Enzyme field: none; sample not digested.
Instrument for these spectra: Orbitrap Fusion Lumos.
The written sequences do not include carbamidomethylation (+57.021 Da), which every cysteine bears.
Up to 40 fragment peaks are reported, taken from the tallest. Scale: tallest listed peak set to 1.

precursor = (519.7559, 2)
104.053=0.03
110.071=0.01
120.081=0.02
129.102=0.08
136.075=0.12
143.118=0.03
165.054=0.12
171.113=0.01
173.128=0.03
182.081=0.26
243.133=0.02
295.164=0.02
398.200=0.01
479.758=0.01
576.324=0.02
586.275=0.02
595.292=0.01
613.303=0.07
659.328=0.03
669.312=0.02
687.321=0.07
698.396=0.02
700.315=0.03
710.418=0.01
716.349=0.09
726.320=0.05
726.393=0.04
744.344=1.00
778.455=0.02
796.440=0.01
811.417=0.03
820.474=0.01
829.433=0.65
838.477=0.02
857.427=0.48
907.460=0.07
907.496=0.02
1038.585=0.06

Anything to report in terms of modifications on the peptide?
No modification to report.

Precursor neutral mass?
1037.497 Da, the result of (m/z minus 1.00728) times 2.

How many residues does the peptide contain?
Number of residues: 10.

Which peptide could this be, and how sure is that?
* MPRGSGTGIY: very high, 99%

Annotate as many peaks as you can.
182.08: y1; 295.16: y2; 907.46: y9; 586.28: b6; 687.32: b7; 744.34: b8; 857.43: b9; 669.31: b7-H2O; 659.33: a7; 716.35: a8; 829.43: a9; 143.12: int. GI-CO; 171.11: int. GI; 104.05: Imm-M; 136.08: Imm-Y

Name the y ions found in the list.
y1, y2 and y9.